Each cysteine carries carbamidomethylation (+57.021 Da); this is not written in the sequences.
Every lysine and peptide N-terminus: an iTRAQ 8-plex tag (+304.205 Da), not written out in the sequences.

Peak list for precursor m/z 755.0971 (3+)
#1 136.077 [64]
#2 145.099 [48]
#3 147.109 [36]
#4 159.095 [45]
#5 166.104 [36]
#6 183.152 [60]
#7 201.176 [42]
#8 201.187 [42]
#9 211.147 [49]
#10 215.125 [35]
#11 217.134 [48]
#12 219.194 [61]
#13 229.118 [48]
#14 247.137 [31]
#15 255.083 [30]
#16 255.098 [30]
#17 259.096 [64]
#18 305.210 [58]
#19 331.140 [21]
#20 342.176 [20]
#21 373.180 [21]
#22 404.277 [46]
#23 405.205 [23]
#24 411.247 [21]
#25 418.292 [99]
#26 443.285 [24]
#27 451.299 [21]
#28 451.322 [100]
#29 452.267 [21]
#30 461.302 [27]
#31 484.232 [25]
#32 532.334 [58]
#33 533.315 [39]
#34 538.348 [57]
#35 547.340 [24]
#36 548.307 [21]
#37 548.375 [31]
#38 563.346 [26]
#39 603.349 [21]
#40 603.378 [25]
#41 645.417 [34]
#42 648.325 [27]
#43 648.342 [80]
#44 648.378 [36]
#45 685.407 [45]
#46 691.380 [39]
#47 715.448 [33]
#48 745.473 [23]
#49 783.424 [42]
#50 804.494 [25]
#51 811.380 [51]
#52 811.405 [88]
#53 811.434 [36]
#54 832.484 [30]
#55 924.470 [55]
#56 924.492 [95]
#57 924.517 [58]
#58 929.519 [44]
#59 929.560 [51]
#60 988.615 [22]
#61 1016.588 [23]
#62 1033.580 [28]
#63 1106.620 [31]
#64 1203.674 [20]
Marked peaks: y1 +K at 451.322; y2 +S at 538.348; y3 +F at 685.407; y4 +F at 832.484; y5 +P at 929.519; y6 +S at 1016.588; b1 +L at 418.292; b2 +D at 533.315; b3 +D at 648.342; b4 +Y at 811.405; b5 +L at 924.492; imm Y at 136.077; whole tag at 305.210
Sequence: LDDYLPILSPFFSK 99%
Elemental formula: C95[13C]14H167N21[15N]2O28
Error: -2.9 ppm
Bonds covered: 11 of 13
Precursor neutral mass: 2262.269 Da

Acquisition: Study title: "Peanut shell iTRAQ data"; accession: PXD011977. Material from Arachis hypogaea was analysed. Sample details: run type: fraction series; material: shell; extract: high-pH reversed-phase peptide fraction; itraq channels: mixed treatment conditions. Digestion of the proteins employed trypsin. Which instrument? TripleTOF 5600.